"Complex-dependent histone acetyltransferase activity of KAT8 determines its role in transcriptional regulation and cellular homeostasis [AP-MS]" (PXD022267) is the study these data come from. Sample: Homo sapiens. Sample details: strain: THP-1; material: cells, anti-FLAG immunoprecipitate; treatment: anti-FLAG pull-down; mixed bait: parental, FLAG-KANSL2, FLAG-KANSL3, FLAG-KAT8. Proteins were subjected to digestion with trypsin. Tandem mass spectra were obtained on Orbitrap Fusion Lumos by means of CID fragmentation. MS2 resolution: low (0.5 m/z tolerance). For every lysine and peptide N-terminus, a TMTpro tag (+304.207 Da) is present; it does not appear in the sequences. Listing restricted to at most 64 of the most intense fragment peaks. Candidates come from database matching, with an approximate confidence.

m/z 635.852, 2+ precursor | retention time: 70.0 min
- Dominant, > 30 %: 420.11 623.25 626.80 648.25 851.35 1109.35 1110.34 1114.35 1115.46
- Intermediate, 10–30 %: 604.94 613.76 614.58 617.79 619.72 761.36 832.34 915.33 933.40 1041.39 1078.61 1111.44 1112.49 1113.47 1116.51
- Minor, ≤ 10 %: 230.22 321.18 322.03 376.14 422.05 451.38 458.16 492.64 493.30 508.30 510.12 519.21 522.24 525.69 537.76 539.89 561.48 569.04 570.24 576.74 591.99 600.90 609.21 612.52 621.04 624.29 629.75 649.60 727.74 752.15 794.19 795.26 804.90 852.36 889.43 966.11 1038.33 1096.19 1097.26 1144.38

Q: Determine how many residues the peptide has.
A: Its length is 8 residues.

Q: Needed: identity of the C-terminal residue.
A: R = arginine.

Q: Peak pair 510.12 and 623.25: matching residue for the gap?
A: A gap of 113.13 fits leucine or isoleucine (L/I), residue mass 113.08.

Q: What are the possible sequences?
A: DVEIATYR
Match probability: 99%

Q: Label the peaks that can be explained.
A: 420.11 [b1]; 422.05 [y3-NH3]; 510.12 [y4]; 519.21 [b2]; 623.25 [y5]; 624.29 [y5 isotope]; 626.80 [precursor-H2O++]; 648.25 [b3]; 761.36 [b4]; 832.34 [b5]; 851.35 [y7]; 852.36 [y7 isotope]; 915.33 [b6-H2O]; 933.40 [b6]; 1078.61 [b7-H2O]

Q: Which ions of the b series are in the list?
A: b1, b2, b3, b4, b5 and b6.